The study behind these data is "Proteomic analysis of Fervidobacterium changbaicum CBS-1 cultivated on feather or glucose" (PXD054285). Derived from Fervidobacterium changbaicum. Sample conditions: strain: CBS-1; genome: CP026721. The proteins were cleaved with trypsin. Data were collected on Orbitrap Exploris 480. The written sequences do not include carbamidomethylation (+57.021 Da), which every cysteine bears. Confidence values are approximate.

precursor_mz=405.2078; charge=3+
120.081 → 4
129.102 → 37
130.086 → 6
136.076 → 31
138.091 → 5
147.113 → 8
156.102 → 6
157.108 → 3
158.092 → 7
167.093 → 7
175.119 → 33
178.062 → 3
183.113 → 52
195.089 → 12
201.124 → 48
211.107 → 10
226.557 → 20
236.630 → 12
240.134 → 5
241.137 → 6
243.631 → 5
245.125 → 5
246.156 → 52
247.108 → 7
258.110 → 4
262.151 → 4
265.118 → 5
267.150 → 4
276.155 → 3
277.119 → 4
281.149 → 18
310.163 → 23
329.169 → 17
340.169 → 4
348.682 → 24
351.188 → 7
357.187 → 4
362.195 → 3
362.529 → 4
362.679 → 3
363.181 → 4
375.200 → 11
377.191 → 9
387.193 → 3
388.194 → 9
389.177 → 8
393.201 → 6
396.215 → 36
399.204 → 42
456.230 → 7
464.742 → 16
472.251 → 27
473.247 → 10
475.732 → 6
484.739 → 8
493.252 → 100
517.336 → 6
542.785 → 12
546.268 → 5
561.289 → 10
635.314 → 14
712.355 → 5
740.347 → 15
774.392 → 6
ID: EVGHRYPEAR
Match probability: 0.99
Could also be: -
Mods: none
Molecular formula: C52H80N18O16
Theoretical neutral mass: 1212.6000 Da
Share of listed intensity explained: 67%
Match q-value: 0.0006
From protein: 8-oxoguanine DNA glycosylase/AP lyase (ogg, A0ABX5QQJ2)
Protein's organism: Fervidobacterium changbaicum
Measured neutral mass: 1212.602 Da
Peaks accounted for: {"Y immonium": 136.08, "y1-H2O": 157.11, "y1-NH3": 158.09, "internal-GH-CO": 167.09, "y1": 175.12, "internal-GH": 195.09, "a2": 201.12, "b2-H2O": 211.11, "y4++": 236.63, "y2": 246.16, "b5-H2O++": 281.15, "y7+++": 310.16, "y8+++": 329.17, "internal-GHR": 351.19, "y3-H2O": 357.19, "y9+++": 362.20, "y9+++ iso1": 362.53, "b6-H2O++": 362.68, "y3": 375.20, "y6++": 396.22, "prec-H2O+++": 399.20, "y7-NH3++": 456.23, "y7++": 464.74, "y4": 472.25, "b8-H2O++": 475.73, "b8++": 484.74, "y8++": 493.25, "y9++": 542.79, "internal-RYPE": 546.27, "b5-H2O": 561.29, "y5": 635.31, "y6-NH3": 774.39}